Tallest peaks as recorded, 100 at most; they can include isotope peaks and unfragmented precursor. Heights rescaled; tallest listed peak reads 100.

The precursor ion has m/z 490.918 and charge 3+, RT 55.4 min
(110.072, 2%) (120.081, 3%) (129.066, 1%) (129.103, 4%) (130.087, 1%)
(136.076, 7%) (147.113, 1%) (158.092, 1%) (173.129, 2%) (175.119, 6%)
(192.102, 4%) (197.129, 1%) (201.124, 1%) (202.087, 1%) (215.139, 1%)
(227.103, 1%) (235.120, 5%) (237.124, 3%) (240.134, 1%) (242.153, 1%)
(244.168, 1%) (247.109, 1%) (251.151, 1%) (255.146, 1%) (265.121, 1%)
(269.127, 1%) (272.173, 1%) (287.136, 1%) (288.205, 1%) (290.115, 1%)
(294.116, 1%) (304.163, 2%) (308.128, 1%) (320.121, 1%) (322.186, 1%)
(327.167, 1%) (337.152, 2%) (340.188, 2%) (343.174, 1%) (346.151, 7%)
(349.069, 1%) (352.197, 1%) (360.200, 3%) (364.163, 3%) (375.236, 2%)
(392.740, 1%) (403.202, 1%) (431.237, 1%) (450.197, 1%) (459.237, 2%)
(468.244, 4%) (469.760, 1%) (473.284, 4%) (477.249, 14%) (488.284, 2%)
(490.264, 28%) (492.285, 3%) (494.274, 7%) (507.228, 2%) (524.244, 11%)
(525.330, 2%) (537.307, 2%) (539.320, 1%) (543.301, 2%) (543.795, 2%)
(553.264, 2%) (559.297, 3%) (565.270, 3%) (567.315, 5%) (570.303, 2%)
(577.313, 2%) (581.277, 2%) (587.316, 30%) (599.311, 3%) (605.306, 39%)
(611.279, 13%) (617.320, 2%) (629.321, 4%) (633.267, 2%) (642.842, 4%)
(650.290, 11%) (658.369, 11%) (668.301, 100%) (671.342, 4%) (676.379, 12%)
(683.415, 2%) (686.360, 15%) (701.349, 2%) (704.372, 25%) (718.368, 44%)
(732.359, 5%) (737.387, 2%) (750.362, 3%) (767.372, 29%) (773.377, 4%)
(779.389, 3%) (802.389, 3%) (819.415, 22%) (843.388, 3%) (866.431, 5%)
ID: HPEIQVVGSGYER
Probability correct: 99%
Calculated monoisotopic mass: 1469.7263 Da
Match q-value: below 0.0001
Measured neutral mass: 1469.732 Da
Peak assignments:
Imm-H 110.072
Imm-Y 136.076
y1-NH3 158.092
y1 175.119
int. PE 227.103
b2 235.120
int. IQ 242.153
y2-NH3 287.136
y2 304.163
int. PEI 340.188
b3-H2O 346.151
b3 364.163
y3-NH3 450.197
b4-H2O 459.237
int. PEIQ 468.244
b4 477.249
y4-NH3 507.228
y4 524.244
int. PEIQV 567.315
a5 577.313
b5 605.306
y5 611.279
y6-H2O 650.290
y6 668.301
a6 676.379
b6-H2O 686.360
b6 704.372
y7 767.372
y8 866.431

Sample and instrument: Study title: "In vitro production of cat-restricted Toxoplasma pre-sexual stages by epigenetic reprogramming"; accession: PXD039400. Species in the dataset: Homo sapiens and Toxoplasma gondii RH. Recorded for this sample: strain: RH AP2XII-1 mAID / AP2XI-2 mAID; material: infected human foreskin fibroblast cells; genotype: AP2XII-1 and AP2XI-2 conditional double knockdown (auxin-inducible degron); treatment: indole-3-acetic acid (AP2 depletion); time: 48 h; medium: DMEM with 10% fetal bovine serum. The proteins had been digested by trypsin. Instrument of acquisition: Q Exactive HF.